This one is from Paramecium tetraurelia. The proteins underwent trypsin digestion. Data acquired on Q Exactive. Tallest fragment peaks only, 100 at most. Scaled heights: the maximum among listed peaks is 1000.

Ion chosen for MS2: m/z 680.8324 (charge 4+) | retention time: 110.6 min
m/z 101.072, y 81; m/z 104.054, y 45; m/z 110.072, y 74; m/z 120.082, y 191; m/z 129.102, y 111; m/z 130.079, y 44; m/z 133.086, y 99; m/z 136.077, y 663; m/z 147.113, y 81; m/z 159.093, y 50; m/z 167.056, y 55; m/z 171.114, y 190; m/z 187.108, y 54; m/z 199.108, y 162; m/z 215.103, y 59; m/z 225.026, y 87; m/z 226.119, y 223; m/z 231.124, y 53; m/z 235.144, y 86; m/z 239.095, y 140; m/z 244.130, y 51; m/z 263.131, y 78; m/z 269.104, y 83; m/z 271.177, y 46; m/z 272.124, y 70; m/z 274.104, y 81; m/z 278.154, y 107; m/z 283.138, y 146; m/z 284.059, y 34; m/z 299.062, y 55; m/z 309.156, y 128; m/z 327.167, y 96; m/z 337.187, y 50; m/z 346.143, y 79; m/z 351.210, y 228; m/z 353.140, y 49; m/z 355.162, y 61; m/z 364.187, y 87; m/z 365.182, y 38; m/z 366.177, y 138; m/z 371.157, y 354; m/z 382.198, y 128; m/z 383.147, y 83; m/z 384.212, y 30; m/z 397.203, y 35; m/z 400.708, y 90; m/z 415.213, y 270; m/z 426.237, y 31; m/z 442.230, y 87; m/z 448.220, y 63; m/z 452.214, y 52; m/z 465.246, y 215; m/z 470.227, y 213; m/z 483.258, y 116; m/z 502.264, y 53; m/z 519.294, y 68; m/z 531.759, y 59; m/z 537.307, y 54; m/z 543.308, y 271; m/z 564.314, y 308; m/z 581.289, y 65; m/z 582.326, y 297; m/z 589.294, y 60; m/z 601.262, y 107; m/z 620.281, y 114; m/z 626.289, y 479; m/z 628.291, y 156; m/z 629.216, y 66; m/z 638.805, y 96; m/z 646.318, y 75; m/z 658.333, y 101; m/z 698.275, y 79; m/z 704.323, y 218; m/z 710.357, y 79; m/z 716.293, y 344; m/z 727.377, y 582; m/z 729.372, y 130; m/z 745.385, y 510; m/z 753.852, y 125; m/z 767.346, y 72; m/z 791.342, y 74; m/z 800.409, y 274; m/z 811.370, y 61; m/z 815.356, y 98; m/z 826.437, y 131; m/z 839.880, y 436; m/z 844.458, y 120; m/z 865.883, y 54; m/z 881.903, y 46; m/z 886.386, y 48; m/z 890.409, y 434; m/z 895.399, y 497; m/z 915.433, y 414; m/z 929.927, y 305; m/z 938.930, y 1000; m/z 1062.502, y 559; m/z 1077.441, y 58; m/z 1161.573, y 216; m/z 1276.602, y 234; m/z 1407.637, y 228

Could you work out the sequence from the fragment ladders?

The precursor appears at m/z 680.8324 with charge 4+; its neutral mass is 2719.300 Da.

y series, read from the C-terminus, beginning at water plus a proton (19.018):
y1 147.113: +128.095 = K
y2 278.154: +131.041 = M
y3 415.213: +137.059 = H
y4 543.308: +128.095 = K
y5 658.333: +115.025 = D
y6 729.372: +71.039 = A
y7 800.409: +71.037 = A
y8 915.433: +115.024 = D
y9 1062.502: +147.069 = F
y10 1161.573: +99.071 = V
y11 1276.602: +115.029 = D
y12 1407.637: +131.035 = M
Whole peptide (MH+) minus the last y ion: 1312.67 = a gap, not read here

Stepping through the b ions from the N-terminus, beginning from a proton (1.007):
b? 483.258: +482.251 = a gap, not read here
b? 582.326: +99.068 = V
b? 745.385: +163.059 = Y
b? 844.458: +99.073 = V

Given the precursor mass, the b ion at 844.458 and the y ion at 1407.637 break bonds that are 469.22 apart: a gap, not read here

Reading, N- to C-terminus: [482.251 Da]VYV[469.22 Da]MDVFDAADKHMK (unresolved stretches are given as masses).

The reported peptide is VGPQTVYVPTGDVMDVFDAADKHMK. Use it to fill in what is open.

482.251 = VGPQT (calculated 482.249)
469.22 = PTGDV (calculated 469.217)
Its calculated mass is 2719.299 Da, and the precursor gives 2719.300.

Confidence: secure, 99%
Fragment assignments: y17²⁺ 938.930, immonium Y 136.077, b7-H2O 727.377, y9 1062.502, b7 745.385, y17³⁺ 626.289, y15²⁺ 839.880, y16²⁺ 890.409, y8 915.433, int(PTGD) 371.157, b6-H2O 564.314, y17-H2O²⁺ 929.927, b6 582.326, y7 800.409, y4 543.308, y3 415.213, y11 1276.602, y12 1407.637, int(PQ) 226.119, y12²⁺ 704.323, y10 1161.573, b5-H2O 465.246, int(PTGDV) 470.227, immonium F 120.082, int(PT-CO) 171.114, int(PT) 199.108, int(GPQ) 283.138, b8-H2O 826.437, y6 729.372, int(PQT-H2O) 309.156, y13²⁺ 753.852, b8 844.458, b5 483.258, a2 129.102, y2 278.154, int(PTGDVM) 601.262, y5 658.333, int(PQT) 327.167, y11²⁺ 638.805, y7²⁺ 400.708, int(TVY) 364.187, int(TGD) 274.104, immonium Q 101.072, y1 147.113, int(DVM) 346.143, immonium H 110.072, int(GDV) 272.124, y10²⁺ 581.289, y14²⁺ 811.370, int(PQTVY) 589.294, int(DV) 215.103, y9²⁺ 531.759, int(DV-CO) 187.108, int(DK) 244.130, y16-NH3²⁺ 881.903, immonium M 104.054, y3-H2O 397.203, int(PQTV) 426.237